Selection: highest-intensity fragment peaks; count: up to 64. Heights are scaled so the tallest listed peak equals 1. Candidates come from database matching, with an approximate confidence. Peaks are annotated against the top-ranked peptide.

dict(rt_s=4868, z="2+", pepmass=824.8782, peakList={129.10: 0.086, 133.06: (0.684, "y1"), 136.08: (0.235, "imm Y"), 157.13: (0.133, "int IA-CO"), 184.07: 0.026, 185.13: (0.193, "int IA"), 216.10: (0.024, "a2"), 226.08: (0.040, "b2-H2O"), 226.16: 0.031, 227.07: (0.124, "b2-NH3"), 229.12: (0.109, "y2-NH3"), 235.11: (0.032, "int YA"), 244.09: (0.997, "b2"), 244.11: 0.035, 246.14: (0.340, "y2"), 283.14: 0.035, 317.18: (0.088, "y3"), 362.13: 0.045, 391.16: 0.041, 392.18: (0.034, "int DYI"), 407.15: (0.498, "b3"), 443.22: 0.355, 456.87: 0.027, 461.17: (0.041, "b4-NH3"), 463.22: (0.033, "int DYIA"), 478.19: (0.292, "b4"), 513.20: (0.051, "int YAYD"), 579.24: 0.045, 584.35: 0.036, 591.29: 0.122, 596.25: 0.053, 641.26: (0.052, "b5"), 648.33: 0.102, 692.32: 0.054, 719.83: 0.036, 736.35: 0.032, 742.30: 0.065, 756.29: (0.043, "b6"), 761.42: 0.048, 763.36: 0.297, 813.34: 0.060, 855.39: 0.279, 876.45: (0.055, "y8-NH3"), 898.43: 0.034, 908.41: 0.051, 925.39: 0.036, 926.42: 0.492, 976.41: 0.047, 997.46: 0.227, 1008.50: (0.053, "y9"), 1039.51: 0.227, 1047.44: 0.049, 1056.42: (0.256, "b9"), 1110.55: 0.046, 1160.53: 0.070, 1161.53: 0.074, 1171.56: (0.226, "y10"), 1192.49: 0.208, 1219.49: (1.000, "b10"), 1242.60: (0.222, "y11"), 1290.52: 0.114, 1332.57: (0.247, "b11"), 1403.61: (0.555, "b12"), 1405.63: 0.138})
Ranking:
* DQYAYDGKDYIALN | high
Modified residues: none
Theoretical neutral mass: 1647.7417 Da
Matched intensity: 64%
Cleavages seen: 10 of 13
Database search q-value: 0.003
Protein match: HLA class I histocompatibility antigen, B alpha chain (HLA-B, P01889)
Protein positions: 138-151
Precursor neutral mass: 1647.742 Da

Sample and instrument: Sample: Homo sapiens. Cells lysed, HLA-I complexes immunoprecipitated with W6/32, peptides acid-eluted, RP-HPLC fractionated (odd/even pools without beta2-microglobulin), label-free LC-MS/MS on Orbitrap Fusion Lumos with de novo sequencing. Peptides analyzed as is, no protease digest. For these measurements the instrument was Orbitrap Fusion Lumos.